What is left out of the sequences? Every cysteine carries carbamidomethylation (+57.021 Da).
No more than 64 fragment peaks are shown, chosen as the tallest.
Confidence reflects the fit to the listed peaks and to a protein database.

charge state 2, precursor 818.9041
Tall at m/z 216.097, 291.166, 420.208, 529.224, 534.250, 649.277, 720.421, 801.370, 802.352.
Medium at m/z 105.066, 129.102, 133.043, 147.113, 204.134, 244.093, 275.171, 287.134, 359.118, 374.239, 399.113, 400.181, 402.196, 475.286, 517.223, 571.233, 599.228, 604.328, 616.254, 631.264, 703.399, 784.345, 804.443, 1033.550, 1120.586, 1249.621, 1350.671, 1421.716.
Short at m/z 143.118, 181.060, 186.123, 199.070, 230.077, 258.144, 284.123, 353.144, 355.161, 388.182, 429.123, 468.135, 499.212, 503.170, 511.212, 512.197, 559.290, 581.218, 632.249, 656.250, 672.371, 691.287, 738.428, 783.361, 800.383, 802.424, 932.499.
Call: SQATESTQTVETVQK, probability 99%
Chemical formula: C66H113N19O29
Calculated monoisotopic mass: 1635.7952 Da
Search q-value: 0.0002
From protein: Uncharacterized protein LOC116303835 (LOC116303835, A0A6P8ISU7)
Precursor neutral mass: 1635.794 Da
Fragment matches: {"129.102": "y1-H2O+", "147.113": "y1+", "199.070": "b2-NH3+", "216.097": "b2+", "258.144": "y2-NH3+", "275.171": "y2+", "287.134": "b3+", "374.239": "y3+", "388.182": "b4+", "475.286": "y4+", "499.212": "b5-H2O+", "517.223": "b5+", "604.328": "y5+", "703.399": "y6+", "804.443": "y7+", "932.499": "y8+", "1033.550": "y9+", "1120.586": "y10+", "1249.621": "y11+", "1350.671": "y12+", "1421.716": "y13+"}

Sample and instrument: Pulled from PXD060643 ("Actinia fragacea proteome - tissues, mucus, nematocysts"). Derived from Actinia fragacea. Sample conditions: material: nematocysts; extract: SDT buffer protein extract, trypsin digest. Digested with trypsin. MS used: Q Exactive HF.